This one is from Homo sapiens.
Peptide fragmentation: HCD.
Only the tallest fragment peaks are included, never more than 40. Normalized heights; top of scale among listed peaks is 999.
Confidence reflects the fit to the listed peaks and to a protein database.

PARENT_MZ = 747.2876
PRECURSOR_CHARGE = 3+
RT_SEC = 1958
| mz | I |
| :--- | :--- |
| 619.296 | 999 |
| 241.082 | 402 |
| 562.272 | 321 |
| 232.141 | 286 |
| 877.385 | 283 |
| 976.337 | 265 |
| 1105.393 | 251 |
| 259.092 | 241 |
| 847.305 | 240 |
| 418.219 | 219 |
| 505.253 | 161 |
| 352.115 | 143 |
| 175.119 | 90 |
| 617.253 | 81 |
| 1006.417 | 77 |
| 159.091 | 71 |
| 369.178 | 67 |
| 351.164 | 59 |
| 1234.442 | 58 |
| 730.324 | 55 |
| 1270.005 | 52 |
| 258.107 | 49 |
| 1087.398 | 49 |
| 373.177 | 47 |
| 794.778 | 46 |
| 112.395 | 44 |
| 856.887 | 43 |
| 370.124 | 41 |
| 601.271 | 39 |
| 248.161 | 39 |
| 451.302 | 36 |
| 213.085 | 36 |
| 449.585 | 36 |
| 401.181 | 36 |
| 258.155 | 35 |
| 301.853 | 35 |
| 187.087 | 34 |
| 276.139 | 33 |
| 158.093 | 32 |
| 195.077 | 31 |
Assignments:
158.093 → y1-NH3
159.091 → immonium W
175.119 → y1
232.141 → y2
241.082 → int(EE-H2O)
258.155 → b2
259.092 → int(EE)
373.177 → b3
418.219 → y3
505.253 → y4
562.272 → y5
617.253 → b5
619.296 → y6
730.324 → y7-H2O
847.305 → b7
877.385 → y8
976.337 → b8
1006.417 → y9
1087.398 → b9-H2O
1105.393 → b9
1234.442 → b10
Proposed peptide: TRDEDDDEEEEEEGGSWGR (prob. 99%)
Modified residues: none
Theoretical neutral mass: 2238.8421 Da
Precursor mass error: -0.5 ppm
Share of listed intensity explained: 83%
Bond coverage: 14 of 18
From protein: HCLS1-associated protein X-1 (HAX1, O00165)
Residues: 28-46
Organism: Homo sapiens